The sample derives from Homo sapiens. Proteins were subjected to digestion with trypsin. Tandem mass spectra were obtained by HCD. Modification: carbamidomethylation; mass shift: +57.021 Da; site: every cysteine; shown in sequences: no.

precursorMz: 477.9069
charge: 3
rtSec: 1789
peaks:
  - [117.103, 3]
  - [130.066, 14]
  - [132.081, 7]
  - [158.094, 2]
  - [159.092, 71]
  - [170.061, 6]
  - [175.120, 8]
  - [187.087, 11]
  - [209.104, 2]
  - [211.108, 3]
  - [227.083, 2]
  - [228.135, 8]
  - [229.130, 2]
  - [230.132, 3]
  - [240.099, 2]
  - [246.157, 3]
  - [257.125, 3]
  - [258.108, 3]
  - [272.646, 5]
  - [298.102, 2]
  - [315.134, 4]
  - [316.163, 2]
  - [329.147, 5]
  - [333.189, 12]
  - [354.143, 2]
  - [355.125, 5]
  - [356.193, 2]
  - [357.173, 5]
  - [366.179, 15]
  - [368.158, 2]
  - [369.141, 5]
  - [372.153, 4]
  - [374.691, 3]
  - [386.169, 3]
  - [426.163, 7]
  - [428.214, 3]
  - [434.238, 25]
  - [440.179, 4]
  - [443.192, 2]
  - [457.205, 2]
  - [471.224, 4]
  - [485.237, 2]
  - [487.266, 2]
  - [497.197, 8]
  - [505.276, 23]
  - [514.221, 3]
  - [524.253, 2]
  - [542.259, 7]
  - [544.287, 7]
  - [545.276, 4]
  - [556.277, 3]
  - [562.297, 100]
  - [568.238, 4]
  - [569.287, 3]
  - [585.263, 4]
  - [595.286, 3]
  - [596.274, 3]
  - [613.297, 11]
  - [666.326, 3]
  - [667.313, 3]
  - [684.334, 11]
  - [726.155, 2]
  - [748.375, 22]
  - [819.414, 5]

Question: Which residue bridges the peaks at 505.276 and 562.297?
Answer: Observed 57.021, residue mass 57.021, matched to glycine (G).

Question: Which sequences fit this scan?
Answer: VQQDAAAWGATSAR (confidence 0.99)

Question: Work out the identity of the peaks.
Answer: 158.09 y1-NH3 | 159.09 imm. W | 175.12 y1 | 211.11 b2-NH3 | 228.14 b2 | 229.13 y2-NH3 | 246.16 y2 | 257.13 internal-QQ | 258.11 internal-DAA | 272.65 y6-H2O^2 | 315.13 internal-QDA | 316.16 y3-NH3 | 329.15 internal-DAAA | 333.19 y3 | 356.19 b3 | 366.18 y7-NH3^2 | 372.15 internal-QQD | 374.69 y7^2 | 386.17 internal-QDAA | 434.24 y4 | 443.19 internal-QQDA | 471.22 b4 | 487.27 y5-H2O | 505.28 y5 | 524.25 b5-H2O | 542.26 b5 | 544.29 y6-H2O | 562.30 y6 | 595.29 b6-H2O | 596.27 b6-NH3 | 613.30 b6 | 666.33 b7-H2O | 667.31 b7-NH3 | 684.33 b7 | 748.38 y7 | 819.41 y8

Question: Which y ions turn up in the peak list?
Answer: y1, y2, y3, y4, y5, y6, y7 and y8.

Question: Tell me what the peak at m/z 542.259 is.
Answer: At m/z 542.259 the ion is b5, which denotes the first 5 residues (VQQDA), charge 1+.

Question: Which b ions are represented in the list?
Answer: b2, b3, b4, b5, b6 and b7.